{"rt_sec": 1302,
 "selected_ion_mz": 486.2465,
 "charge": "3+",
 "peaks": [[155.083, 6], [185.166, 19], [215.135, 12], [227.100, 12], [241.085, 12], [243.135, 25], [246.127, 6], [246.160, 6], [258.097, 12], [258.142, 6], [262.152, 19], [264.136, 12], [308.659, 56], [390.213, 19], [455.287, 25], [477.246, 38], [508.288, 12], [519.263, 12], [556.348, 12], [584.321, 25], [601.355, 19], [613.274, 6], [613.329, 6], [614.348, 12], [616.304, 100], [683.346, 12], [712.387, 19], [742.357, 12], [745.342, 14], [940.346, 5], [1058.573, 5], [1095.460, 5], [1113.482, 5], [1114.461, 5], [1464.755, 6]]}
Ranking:
- VLLEEQEPEQSR: 99%
PTMs: none | Precursor error: -2.0 ppm | Explained intensity: 57% | Source protein: Vicilin-like (LOC101510695, A0A1S2Y087) | Location: 331-342 | Species: Cicer arietinum
Explained peaks:
ion	m/z
a2	185.17
int(LE)	243.14
y2	262.15
y5 2+	308.66
y3	390.21
b4	455.29
b5	584.32
y5	616.30
b6	712.39
y6	745.34
y9-H2O	1113.48
y9-NH3	1114.46

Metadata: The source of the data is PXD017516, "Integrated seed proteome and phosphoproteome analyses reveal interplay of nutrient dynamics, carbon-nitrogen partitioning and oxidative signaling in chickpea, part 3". Biological source: Cicer arietinum. The protease used was trypsin. Instrument: TripleTOF 6600.